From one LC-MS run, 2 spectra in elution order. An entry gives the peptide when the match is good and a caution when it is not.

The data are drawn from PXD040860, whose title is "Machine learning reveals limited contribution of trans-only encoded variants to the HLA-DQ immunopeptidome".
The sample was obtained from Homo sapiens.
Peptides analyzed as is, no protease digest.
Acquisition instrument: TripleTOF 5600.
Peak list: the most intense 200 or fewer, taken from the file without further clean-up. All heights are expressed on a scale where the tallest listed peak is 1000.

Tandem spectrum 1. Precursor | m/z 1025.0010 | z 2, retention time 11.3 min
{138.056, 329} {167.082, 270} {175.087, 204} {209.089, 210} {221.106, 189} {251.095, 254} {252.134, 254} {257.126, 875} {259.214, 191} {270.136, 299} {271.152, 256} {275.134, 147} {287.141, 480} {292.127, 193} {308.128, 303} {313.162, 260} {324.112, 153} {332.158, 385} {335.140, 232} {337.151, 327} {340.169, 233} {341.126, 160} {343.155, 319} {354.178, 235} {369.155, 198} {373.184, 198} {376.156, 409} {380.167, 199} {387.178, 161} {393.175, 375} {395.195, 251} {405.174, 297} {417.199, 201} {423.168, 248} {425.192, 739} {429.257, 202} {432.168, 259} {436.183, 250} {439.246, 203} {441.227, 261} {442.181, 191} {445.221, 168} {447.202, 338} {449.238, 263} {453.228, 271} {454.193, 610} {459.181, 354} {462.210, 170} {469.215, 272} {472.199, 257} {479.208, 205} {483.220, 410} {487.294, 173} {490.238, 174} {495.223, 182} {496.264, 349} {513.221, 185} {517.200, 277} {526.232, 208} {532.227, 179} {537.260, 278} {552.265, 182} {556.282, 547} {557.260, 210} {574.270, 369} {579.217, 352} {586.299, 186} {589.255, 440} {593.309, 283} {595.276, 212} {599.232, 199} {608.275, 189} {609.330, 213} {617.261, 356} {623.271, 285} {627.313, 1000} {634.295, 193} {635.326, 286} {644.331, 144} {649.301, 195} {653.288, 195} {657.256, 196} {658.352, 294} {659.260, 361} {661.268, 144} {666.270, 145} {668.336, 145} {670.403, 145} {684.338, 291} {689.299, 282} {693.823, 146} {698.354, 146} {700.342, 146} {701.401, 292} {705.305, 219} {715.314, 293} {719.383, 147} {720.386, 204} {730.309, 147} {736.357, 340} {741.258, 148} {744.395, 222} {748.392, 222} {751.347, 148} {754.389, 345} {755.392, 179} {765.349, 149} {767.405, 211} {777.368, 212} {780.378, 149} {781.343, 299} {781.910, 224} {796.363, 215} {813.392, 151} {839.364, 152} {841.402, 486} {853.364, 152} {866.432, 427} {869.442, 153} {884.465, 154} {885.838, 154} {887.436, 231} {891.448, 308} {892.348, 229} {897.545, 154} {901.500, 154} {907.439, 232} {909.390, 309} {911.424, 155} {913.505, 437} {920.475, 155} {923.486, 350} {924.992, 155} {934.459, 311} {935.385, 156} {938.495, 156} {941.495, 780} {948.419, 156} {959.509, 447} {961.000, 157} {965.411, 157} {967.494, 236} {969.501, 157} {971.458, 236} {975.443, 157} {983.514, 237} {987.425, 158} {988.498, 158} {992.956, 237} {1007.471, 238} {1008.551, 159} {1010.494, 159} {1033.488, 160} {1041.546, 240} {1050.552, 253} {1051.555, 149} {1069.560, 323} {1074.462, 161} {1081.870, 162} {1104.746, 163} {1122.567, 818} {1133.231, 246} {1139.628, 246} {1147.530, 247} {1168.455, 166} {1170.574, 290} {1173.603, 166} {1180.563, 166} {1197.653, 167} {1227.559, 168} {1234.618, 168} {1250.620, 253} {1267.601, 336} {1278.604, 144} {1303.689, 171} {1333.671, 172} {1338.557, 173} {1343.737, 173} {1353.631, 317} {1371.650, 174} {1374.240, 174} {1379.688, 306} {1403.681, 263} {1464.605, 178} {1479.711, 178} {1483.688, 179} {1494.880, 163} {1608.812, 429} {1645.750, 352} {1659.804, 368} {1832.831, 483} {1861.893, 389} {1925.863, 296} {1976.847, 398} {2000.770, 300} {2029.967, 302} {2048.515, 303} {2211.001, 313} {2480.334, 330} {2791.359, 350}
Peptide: none found

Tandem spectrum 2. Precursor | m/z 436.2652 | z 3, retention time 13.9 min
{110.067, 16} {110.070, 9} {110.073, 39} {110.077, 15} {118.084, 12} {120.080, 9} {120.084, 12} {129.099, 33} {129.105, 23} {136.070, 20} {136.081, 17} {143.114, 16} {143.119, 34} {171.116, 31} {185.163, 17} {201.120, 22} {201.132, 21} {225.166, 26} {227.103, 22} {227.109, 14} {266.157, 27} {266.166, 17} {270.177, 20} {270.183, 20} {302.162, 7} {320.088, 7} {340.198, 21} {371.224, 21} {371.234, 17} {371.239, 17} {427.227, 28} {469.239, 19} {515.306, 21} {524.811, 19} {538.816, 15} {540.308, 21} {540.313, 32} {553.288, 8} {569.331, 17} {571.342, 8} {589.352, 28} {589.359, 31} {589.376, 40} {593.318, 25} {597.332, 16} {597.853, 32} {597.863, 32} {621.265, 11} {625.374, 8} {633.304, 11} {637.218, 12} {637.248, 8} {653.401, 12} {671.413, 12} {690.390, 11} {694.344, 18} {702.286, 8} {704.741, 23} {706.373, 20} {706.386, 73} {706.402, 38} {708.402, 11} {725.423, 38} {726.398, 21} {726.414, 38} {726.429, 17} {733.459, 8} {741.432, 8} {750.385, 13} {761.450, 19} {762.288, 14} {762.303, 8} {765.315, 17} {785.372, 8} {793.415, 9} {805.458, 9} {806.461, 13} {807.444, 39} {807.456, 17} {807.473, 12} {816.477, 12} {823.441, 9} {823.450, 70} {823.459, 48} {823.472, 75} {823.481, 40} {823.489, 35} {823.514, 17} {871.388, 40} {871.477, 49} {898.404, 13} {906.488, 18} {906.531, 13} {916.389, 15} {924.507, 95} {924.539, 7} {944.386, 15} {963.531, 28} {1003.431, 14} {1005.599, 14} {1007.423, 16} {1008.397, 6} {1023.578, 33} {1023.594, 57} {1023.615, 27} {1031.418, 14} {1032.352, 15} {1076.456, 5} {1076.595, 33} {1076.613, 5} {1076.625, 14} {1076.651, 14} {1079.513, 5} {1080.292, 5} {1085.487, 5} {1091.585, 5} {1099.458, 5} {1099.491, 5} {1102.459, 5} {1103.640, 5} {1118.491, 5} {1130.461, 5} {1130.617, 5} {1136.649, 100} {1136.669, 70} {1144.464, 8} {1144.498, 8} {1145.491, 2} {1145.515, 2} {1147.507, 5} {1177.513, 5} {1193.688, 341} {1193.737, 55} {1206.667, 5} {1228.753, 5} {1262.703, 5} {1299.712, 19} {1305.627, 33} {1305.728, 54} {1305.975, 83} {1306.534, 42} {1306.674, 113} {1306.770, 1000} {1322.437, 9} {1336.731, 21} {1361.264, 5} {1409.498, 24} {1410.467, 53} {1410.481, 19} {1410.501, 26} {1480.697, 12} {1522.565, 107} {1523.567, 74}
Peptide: LGLVTPHKTELV (fairly confident)
Monoisotopic mass: 1305.7656 Da
Precursor error: +6.2 ppm
Cleavages seen: 9 of 11
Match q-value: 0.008
Source protein: CD83 antigen (CD83, Q01151)
Species: Homo sapiens
Annotated peaks: 110.073 Imm-H, 118.084 y_1, 143.119 a_2, 171.116 b_2, 270.183 GLV internal, 371.224 GLVT internal, 538.816 b_10(2+), 571.342 y_5-H2O, 589.359 y_5, 597.332 y_11(2+), 706.386 PHKTEL internal, 708.402 y_6-H2O, 726.414 y_6, 805.458 y_7-H2O, 806.461 y_7-NH3, 807.473 y_7-NH3 13C, 823.472 y_7, 906.488 y_8-H2O, 924.507 y_8, 1005.599 y_9-H2O, 1023.578 y_9, 1076.595 b_10, 1136.669 y_10, 1193.688 y_11, 1306.770 parent